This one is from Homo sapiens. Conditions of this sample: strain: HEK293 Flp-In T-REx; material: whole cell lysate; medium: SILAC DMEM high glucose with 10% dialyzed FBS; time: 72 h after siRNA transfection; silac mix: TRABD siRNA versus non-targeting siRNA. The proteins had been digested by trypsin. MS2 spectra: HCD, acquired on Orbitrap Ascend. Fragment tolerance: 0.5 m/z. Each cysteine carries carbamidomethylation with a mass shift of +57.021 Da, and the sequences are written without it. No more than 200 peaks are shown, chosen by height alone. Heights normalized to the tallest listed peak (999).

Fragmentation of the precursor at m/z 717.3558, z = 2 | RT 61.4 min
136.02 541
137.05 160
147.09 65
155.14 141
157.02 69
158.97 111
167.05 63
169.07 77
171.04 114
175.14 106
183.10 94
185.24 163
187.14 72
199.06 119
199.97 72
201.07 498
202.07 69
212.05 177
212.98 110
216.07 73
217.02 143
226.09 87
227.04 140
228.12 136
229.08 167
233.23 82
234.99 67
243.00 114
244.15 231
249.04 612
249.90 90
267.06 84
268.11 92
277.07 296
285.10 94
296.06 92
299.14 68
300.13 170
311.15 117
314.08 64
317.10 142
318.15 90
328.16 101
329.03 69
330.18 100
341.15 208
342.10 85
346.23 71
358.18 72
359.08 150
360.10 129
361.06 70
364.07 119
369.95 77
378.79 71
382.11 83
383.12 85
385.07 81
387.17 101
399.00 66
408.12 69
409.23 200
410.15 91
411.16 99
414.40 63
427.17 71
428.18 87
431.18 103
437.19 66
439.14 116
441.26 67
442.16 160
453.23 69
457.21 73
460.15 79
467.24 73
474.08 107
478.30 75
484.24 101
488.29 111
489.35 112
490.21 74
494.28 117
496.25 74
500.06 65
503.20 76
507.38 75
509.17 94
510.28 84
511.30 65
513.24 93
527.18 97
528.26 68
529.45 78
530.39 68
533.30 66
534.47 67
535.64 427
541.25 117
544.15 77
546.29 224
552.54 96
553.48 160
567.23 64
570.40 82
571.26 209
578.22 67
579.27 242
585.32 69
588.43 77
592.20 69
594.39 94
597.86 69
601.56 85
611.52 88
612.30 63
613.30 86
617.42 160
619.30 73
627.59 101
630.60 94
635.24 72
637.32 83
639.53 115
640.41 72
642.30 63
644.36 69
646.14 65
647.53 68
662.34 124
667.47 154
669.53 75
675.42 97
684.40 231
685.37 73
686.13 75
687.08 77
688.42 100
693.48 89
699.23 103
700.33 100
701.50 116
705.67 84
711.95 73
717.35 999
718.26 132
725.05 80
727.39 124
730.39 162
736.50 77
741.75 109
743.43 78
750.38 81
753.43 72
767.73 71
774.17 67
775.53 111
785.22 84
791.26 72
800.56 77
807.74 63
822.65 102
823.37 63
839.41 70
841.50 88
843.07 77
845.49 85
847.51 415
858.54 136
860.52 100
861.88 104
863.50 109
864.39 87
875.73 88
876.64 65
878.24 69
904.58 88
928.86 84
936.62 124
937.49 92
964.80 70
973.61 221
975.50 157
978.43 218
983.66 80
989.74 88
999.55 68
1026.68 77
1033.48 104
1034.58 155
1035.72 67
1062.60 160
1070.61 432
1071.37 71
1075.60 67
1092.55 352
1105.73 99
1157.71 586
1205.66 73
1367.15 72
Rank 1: DLLNMYIETEGK[Label:13C(6)15N(2)]
ID confidence: very strong, 99%
Not ruled out: n/a
Modifications: a heavy SILAC label on K12
Elemental formula: C56[13C]6H100N12[15N]2O22S
Bond coverage: 10 of 11
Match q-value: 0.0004
Species: Homo sapiens
Observed mass: 1432.697 Da
Order not shown by the fragments: D1-L2
Explained peaks: Y immonium (136.02), y1 (155.14), a2 (201.07), y2 (212.05), b2 (229.08), y3 (341.15), a4 (428.18), y4 (442.16), y5 (571.26), y6 (684.40), y6 iso1 (685.37), b6 (750.38), y7 (847.51), b7 (863.50), y8 (978.43), y9 (1092.55), y10 (1205.66)